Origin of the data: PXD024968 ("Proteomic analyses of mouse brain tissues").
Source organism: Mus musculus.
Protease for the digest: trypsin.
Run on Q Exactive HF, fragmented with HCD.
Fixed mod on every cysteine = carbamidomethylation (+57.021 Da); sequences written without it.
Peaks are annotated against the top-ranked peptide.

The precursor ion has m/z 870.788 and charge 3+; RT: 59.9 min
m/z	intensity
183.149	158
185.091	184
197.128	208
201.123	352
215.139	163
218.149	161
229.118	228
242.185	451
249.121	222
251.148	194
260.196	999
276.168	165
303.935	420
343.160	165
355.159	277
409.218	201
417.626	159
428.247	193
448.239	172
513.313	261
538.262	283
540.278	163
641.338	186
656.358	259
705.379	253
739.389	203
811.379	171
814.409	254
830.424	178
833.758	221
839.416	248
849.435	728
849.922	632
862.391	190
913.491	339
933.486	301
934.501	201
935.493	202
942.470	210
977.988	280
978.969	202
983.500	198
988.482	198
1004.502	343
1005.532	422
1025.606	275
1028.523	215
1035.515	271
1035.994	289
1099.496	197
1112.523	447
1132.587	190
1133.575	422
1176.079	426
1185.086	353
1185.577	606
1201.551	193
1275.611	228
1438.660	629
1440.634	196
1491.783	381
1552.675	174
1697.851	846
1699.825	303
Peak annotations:
  260.196 y2 +IK
  1025.606 y9
  513.313 y9^2
  1697.851 y15
  849.435 y15^2
  942.470 y17^2 +SV
  977.988 y18^2 +A
  1035.515 y19^2 +D
  1185.086 y22^2 +GEI
  242.185 b2 +LK
  428.247 b4 +GE
  656.358 b6 +ID
  913.491 b9 +ASV
  849.922 b16^2
  1176.079 b22^2
  739.389 y7-NH3
  933.486 y17-H2O^2
  448.239 b9-H2O^2
  343.160 int(QVD)
Best hit: LKGEIDASVPEMEADLRGPQVDIK (90%)
Modifications: none | Backbone bonds with an ion: 9 of 23 | Species: Mus musculus | Neutral mass: 2609.342 Da | Residues whose order the peaks leave open: L1-K2, G3-E4, S8-V9, P10-D15, R17-D22, I23-K24